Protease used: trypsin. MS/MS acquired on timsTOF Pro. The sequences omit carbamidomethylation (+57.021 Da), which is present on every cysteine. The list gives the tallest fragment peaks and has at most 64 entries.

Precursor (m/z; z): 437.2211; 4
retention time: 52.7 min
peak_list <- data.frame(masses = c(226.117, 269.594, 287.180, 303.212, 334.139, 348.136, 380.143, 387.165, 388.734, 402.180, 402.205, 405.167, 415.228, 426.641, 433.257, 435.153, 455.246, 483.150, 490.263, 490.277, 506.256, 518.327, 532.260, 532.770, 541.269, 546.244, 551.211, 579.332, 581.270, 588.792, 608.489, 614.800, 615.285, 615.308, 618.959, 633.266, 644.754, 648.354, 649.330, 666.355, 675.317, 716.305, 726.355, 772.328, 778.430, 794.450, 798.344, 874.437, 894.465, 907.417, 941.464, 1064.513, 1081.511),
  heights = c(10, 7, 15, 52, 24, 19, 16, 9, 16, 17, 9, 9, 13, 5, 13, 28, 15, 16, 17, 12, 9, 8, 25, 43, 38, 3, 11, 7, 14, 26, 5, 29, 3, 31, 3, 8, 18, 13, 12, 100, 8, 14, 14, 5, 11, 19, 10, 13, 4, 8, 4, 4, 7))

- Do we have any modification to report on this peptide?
  No, nothing to report.

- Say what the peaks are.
  y2 +KR at 303.212 | y4 +FE at 579.332 | y5 +S at 666.355 | y6 +K at 794.450 | y7²⁺ +D at 455.246 | y9 +GD at 1081.511 | y9²⁺ at 541.269 | y10²⁺ +F at 614.800 | b3 +FGE at 334.139 | y3-NH3 at 415.228 | y5-H2O at 648.354 | y5-NH3 at 649.330 | y9-NH3 at 1064.513 | y9-H2O²⁺ at 532.260 | b4-H2O at 387.165 | int(FGDD) at 435.153

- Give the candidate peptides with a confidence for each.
  1) FGEAIFGDDKSFEKR (99%)